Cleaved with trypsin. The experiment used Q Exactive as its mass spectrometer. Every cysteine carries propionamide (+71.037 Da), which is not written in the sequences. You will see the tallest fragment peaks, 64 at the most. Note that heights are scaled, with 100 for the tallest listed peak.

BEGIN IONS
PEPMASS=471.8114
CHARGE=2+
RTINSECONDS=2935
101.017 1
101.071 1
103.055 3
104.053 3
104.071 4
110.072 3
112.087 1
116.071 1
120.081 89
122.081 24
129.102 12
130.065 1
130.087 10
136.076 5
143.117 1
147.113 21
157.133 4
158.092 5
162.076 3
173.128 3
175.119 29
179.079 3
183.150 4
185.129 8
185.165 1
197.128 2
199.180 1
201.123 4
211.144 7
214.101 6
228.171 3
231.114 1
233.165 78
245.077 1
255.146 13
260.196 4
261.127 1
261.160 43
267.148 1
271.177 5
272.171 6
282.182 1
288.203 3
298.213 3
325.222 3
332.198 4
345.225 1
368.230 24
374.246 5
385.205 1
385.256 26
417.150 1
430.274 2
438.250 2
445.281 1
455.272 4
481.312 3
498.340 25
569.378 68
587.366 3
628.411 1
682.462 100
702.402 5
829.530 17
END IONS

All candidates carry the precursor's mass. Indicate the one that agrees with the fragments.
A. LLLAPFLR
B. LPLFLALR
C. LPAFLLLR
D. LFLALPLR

D. Matched ions (b and y): 3 for A, 4 for B, 5 for C and 10 for D.

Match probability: 99%
Assignments:
- immonium R-NH3, 112.087
- immonium F, 120.081
- internal-LA-CO, 157.133
- y1-NH3, 158.092
- y1, 175.119
- internal-LP-CO, 183.150
- internal-LA, 185.129
- internal-LP, 211.144
- a2, 233.165
- b2, 261.160
- y2-NH3, 271.177
- internal-ALP, 282.182
- y2, 288.203
- internal-LAL, 298.213
- internal-FLA, 332.198
- y3-NH3, 368.230
- b3, 374.246
- y3, 385.256
- b4, 445.281
- y4-NH3, 481.312
- y4, 498.340
- y5, 569.378
- y6, 682.462
- y7, 829.530